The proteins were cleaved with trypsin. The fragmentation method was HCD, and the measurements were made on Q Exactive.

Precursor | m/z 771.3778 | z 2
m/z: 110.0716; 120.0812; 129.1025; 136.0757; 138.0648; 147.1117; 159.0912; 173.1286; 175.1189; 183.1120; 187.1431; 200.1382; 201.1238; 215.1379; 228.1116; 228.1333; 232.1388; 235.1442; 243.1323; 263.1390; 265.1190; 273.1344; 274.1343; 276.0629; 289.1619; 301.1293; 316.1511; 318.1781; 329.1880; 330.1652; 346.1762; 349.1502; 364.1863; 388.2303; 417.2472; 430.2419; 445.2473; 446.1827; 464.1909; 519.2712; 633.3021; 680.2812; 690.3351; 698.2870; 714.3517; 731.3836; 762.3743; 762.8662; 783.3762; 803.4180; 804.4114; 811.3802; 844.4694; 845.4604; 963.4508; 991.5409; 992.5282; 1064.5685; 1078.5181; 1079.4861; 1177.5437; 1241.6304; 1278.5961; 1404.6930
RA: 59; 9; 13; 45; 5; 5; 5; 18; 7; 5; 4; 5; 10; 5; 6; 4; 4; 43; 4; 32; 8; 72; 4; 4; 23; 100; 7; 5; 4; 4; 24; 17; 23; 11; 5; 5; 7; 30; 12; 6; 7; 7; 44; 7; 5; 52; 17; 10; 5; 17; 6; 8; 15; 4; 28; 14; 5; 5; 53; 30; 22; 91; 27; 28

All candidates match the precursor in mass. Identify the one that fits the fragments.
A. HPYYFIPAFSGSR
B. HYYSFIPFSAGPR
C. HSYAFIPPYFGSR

HYYSFIPFSAGPR, candidate B. Ion matches (b and y): 2 for A, 11 for B and 2 for C.

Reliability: high, 99%
Fragment annotation: 175.12: y1 | 329.19: y3 | 731.38: y7 | 844.47: y8 | 991.54: y9 | 1241.63: y11 | 1404.69: y12 | 301.13: b2 | 464.19: b3 | 698.29: b5 | 811.38: b6 | 714.35: y7-NH3 | 446.18: b3-H2O | 680.28: b5-H2O | 273.13: a2 | 783.38: a6 | 762.37: prec-H2O++ | 762.87: prec-NH3++ | 445.25: int SFIP | 110.07: imm(H) | 120.08: imm(F) | 136.08: imm(Y)